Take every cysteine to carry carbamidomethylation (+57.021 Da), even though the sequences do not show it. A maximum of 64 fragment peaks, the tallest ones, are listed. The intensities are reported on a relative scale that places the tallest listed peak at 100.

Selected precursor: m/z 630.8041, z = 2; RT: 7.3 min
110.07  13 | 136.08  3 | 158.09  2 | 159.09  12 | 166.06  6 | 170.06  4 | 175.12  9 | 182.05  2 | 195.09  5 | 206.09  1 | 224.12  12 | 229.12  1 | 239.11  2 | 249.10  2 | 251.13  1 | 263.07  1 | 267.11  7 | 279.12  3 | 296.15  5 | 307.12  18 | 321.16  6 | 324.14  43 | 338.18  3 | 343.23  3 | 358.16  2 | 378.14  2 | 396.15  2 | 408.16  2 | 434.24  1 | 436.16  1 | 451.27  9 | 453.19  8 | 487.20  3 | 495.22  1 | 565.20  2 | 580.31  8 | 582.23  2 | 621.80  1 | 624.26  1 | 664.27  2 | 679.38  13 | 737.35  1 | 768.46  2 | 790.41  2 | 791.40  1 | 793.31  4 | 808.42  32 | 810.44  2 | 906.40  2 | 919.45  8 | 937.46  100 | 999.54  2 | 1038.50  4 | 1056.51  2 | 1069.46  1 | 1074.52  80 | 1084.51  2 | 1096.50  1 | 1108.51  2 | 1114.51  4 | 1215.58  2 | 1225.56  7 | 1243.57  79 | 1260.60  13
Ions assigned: 175.12: y1; 338.18: y2; 451.27: y3; 580.31: y4; 679.38: y5; 808.42: y6; 937.46: y7; 1074.52: y8; 324.14: b2; 453.19: b3; 582.23: b4; 158.09: y1-NH3; 321.16: y2-NH3; 434.24: y3-NH3; 790.41: y6-H2O; 791.40: y6-NH3; 919.45: y7-H2O; 1056.51: y8-H2O; 296.15: a2; 621.80: precursor-H2O++; 1260.60: precursor; 229.12: internal-EV; 239.11: internal-HE-CO; 249.10: internal-HE-H2O; 267.11: internal-HE; 358.16: internal-EEV; 378.14: internal-HEE-H2O; 396.15: internal-HEE; 487.20: internal-EEVE; 495.22: internal-HEEV; 110.07: immonium H; 136.08: immonium Y; 159.09: immonium W
Best match: WHEEVEIYR
P(correct): 99%
Error: +0.1 ppm
Share of listed intensity explained: 69%
Backbone bonds with an ion: 8 of 8
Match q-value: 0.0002
Order taken from the database: none

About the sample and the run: The protease here was trypsin. The peptides were measured on Orbitrap Fusion Lumos.